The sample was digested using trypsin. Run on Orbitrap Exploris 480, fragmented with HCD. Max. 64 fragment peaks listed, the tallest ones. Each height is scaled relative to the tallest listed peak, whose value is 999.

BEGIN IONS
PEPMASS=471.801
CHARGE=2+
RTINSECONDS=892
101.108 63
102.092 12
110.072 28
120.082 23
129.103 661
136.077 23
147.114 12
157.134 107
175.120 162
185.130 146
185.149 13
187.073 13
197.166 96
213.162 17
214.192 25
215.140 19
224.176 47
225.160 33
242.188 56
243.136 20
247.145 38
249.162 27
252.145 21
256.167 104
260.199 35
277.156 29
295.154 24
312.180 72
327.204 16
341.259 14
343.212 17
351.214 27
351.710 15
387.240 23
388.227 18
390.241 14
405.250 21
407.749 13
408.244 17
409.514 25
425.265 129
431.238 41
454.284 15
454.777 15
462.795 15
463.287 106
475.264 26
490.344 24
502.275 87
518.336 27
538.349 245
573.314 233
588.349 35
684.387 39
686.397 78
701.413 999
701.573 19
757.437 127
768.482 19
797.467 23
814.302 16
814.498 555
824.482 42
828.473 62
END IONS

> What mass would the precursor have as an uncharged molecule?
Applying (m/z − 1.00728) × 2 yields 941.587 Da.

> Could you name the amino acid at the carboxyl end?
The residue is arginine (R).

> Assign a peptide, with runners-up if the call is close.
1. KLYLIHR	99%

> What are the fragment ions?
* 175.12 = y1
* 312.18 = y2
* 425.27 = y3
* 538.35 = y4
* 701.41 = y5
* 351.21 = y5²⁺
* 814.50 = y6
* 407.75 = y6²⁺
* 242.19 = b2
* 405.25 = b3
* 518.34 = b4
* 768.48 = b6
* 295.15 = y2-NH3
* 684.39 = y5-NH3
* 797.47 = y6-NH3
* 224.18 = b2-H2O
* 225.16 = b2-NH3
* 387.24 = b3-H2O
* 388.23 = b3-NH3
* 101.11 = a1
* 214.19 = a2
* 490.34 = a4
* 462.80 = precursor-H2O²⁺
* 463.29 = precursor-NH3²⁺
* 249.16 = int(LY-CO)
* 277.16 = int(LY)
* 390.24 = int(LYL)
* 110.07 = imm H
* 136.08 = imm Y
Probably mixed in: IAAIAAANAR [z=2] - b2 185.13, b3 256.17, y4 431.24, y5 502.28, y6 573.31, y7 686.40, y8 757.44, y9 828.47